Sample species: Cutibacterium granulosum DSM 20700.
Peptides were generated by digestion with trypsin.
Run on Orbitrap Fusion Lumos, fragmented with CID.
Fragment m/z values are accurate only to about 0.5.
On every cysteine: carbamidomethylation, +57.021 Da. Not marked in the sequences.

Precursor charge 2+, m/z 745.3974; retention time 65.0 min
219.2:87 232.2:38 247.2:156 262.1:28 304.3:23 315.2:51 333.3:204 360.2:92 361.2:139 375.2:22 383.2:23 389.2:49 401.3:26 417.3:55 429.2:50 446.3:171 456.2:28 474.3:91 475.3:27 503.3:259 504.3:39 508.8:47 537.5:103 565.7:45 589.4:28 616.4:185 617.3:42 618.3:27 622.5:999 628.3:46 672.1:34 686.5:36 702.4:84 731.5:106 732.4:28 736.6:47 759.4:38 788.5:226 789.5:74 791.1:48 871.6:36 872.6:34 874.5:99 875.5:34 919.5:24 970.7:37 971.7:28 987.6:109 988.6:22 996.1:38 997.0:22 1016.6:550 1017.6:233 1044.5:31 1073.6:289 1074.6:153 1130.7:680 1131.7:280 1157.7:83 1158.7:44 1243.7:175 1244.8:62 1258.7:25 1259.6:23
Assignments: 232.2 -> y2 +GR, 333.3 -> y3 +T, 446.3 -> y4 +L, 503.3 -> y5 +G, 616.4 -> y6 +I, 731.5 -> y7 +D, 788.5 -> y8 +G, 919.5 -> y9 +M, 1016.6 -> y10 +P, 1073.6 -> y11 +G, 537.5 -> y11++, 1130.7 -> y12 +G, 1243.7 -> y13 +I, 622.5 -> y13++, 247.2 -> b2 +FV, 360.2 -> b3 +I, 417.3 -> b4 +G, 474.3 -> b5 +G, 702.4 -> b7 +PM, 759.4 -> b8 +G, 874.5 -> b9 +D, 987.6 -> b10 +I, 1044.5 -> b11 +G, 1157.7 -> b12 +L, 1258.7 -> b13 +T, 315.2 -> y3-H2O, 429.2 -> y4-NH3, 219.2 -> a2, 389.2 -> a4, 736.6 -> prec-H2O++, 475.3 -> b5 isotope, 504.3 -> y5 isotope, 617.3 -> y6 isotope, 732.4 -> y7 isotope, 789.5 -> y8 isotope, 875.5 -> b9 isotope, 988.6 -> b10 isotope, 1017.6 -> y10 isotope, 1074.6 -> y11 isotope, 1131.7 -> y12 isotope, 1158.7 -> b12 isotope, 1244.8 -> y13 isotope, 1259.6 -> b13 isotope
Matches:
1. FVIGGPMGDIGLTGR, 99%
Intensity explained: 89% | Protein's organism: Cutibacterium granulosum | Measured neutral mass: 1488.780 Da